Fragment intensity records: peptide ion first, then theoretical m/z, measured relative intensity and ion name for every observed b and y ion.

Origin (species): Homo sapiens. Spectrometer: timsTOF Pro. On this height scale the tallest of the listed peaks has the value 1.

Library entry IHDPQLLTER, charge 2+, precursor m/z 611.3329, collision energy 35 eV
251.150:0.35 [b2]
304.162:0.28 [y2]
366.177:0.56 [b3]
518.293:0.58 [y4]
631.377:0.18 [y5]
759.436:0.37 [y6]
817.457:0.28 [b7]
856.489:0.52 [y7]
971.516:1.00 [y8]

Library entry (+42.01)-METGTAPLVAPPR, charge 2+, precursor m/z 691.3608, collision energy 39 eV
303.101:0.71 [b2]
369.224:0.40 [y3]
404.149:1.00 [b3]
440.262:0.69 [y4]
461.170:0.44 [b4]
539.330:0.73 [y5]
562.218:0.73 [b5]
633.255:0.52 [b6]
652.414:0.44 [y6]
749.467:0.86 [y7]
820.504:0.62 [y8]
921.552:0.57 [y9]
978.573:0.57 [y10]
1079.621:0.69 [y11]
1208.663:0.45 [y12]

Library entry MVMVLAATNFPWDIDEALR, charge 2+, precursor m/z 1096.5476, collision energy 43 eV
231.116:0.63 [b2]
362.157:0.80 [b3]
461.225:0.57 [b4]
574.309:0.63 [b5]
645.346:0.74 [b6]
716.383:1.00 [b7]
716.394:0.70 [y6]
931.474:0.83 [b9]
1078.542:0.61 [b10]
1114.553:0.63 [y9]
1261.621:0.70 [y10]
1476.712:0.72 [y12]
1547.749:0.46 [y13]

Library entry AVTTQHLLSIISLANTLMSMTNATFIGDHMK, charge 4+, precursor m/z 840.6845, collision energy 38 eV
432.751:0.40 [b8(2+)]
476.267:1.00 [b9(2+)]
530.239:0.80 [y4]
587.261:0.07 [y5]
632.867:0.58 [b12(2+)]
638.326:0.65 [b6]
700.345:0.49 [y6]
751.410:0.19 [b7]
792.354:0.62 [y14(2+)]
832.473:0.54 [b16(2+)]
948.461:0.57 [y8]
951.526:0.59 [b9]
954.535:0.52 [b18(2+)]
956.442:0.17 [y17(2+)]
991.960:0.79 [y18(2+)]
1019.498:0.49 [y9]
1063.571:0.60 [b20(2+)]
1064.610:0.61 [b10]
1092.018:0.58 [y20(2+)]
1133.541:0.07 [y10]
1148.560:0.48 [y21(2+)]
1234.589:0.13 [y11]
1248.618:0.57 [y23(2+)]
1365.629:0.07 [y12]
1452.661:0.37 [y13]
1583.702:0.54 [y14]

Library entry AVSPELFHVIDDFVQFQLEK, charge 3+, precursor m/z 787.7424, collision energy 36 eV
517.298:0.81 [y4]
577.298:0.44 [y9(2+)]
597.324:0.65 [b6]
664.366:0.73 [y5]
792.425:0.90 [y6]
881.452:0.62 [b8]
891.493:0.71 [y7]
1004.015:0.78 [y16(2+)]
1052.541:0.91 [y17(2+)]
1096.057:1.00 [y18(2+)]
1153.589:0.10 [y9]

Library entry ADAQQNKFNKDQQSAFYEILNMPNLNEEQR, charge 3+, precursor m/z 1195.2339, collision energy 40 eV
675.306:0.63 [y5]
837.895:0.69 [b15(2+)]
911.429:0.39 [b16(2+)]
992.961:0.97 [b17(2+)]
999.485:1.00 [y8]
1114.024:0.73 [b19(2+)]
1130.526:0.56 [y9]
1170.566:0.73 [b20(2+)]
1293.108:0.63 [b22(2+)]

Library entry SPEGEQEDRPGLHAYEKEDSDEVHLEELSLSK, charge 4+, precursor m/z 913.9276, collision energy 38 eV
500.199:1.00 [b5]
528.290:0.81 [y9(2+)]
547.345:0.42 [y5]
577.824:0.89 [y10(2+)]
805.430:0.55 [y7]
872.327:0.22 [b8]
918.514:0.09 [y8]
1250.031:0.36 [b22(2+)]

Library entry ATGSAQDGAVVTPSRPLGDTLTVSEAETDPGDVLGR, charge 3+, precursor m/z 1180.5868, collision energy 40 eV
444.293:0.42 [y4]
713.394:0.52 [y7]
759.327:1.00 [b9]
941.469:0.89 [b20(2+)]
1048.535:0.96 [b22(2+)]
1058.511:0.12 [y10]
1241.625:0.47 [y24(2+)]
1242.596:0.97 [b14]
1398.697:0.68 [b15]

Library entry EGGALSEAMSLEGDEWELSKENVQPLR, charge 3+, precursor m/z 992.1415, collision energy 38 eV
315.130:0.93 [b4]
385.256:0.73 [y3]
428.214:1.00 [b5]
513.314:0.16 [y4]
515.246:0.71 [b6]
592.343:0.66 [y10(2+)]
644.289:0.43 [b7]
846.366:0.20 [b9]
900.450:0.72 [y15(2+)]
933.398:0.30 [b10]
964.971:0.62 [y16(2+)]
1130.549:0.76 [y19(2+)]
1274.105:0.51 [y22(2+)]